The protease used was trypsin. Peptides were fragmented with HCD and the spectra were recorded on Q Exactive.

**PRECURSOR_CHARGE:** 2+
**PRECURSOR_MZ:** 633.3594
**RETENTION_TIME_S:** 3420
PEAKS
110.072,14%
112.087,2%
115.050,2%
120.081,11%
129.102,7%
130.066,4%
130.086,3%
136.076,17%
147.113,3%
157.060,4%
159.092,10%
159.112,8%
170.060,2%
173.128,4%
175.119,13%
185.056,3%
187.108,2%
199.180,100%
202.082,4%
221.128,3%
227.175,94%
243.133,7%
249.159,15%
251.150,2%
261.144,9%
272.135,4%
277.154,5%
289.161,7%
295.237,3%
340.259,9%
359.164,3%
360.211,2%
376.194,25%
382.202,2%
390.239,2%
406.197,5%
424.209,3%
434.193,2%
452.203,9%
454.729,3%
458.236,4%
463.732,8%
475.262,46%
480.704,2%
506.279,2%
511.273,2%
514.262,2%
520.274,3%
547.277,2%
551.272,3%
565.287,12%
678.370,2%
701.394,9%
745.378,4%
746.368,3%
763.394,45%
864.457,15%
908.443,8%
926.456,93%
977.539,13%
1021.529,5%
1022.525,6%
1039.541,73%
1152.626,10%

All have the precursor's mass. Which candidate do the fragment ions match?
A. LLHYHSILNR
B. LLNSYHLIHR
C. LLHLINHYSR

A
Per candidate, the matched b and y ions number 7 for A, 5 for B and 5 for C.

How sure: very high
Explained peaks: 175.119 y1 +R, 289.161 y2 +N, 1039.541 y8, 520.274 y8++, 1152.626 y9 +L, 227.175 b2 +LL, 376.194 b6++, 272.135 y2-NH3, 1021.529 y8-H2O, 1022.525 y8-NH3, 511.273 y8-H2O++, 199.180 a2, 251.150 internal-LH, 551.272 internal-LHYH, 110.072 Imm-H, 112.087 Imm-R-NH3, 136.076 Imm-Y